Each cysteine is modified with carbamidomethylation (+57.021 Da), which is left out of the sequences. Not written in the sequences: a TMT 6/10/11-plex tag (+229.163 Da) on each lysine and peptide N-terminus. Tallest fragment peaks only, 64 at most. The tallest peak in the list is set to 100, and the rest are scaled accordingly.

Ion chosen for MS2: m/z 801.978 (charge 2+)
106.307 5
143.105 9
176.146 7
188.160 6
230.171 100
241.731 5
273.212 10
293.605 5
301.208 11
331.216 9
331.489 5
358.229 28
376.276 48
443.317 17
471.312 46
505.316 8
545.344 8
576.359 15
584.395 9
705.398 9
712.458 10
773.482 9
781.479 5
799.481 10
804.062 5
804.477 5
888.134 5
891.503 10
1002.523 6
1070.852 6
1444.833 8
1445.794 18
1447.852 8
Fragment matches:
| m/z | ion |
|---|---|
| 230.171 | whole tag |
| 273.212 | a1 |
| 301.208 | b1 |
| 358.229 | b2 |
| 376.276 | y1 |
| 443.317 | a3 |
| 471.312 | b3 |
| 505.316 | y2 |
| 576.359 | y3 |
| 584.395 | b4 |
| 705.398 | y4 |
| 712.458 | b5 |
| 781.479 | b6-H2O |
| 799.481 | b6 |
| 804.477 | y5 |
| 891.503 | y6 |
| 1002.523 | y7-NH3 |
Best match: AGLLQSVEAEK (confidence 0.99)
Formula: C65[13C]8H125N15[15N]2O22 | Calculated mass: 1601.9394 Da | Share of listed intensity explained: 75% | Cleavages seen: 10 of 10 | Protein: Calcium-binding and coiled-coil domain-containing protein 1 (CALCOCO1, Q9P1Z2) | Protein positions: 413-423 | Species: Homo sapiens | Measured neutral mass: 1601.941 Da | Residues the ladder does not order: none

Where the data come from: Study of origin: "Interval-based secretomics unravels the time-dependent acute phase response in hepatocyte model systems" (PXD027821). Sample source (organism): Homo sapiens. Experimental condition: material: secretome (cell culture supernatant). Proteins were digested with trypsin. Acquisition instrument: Q Exactive.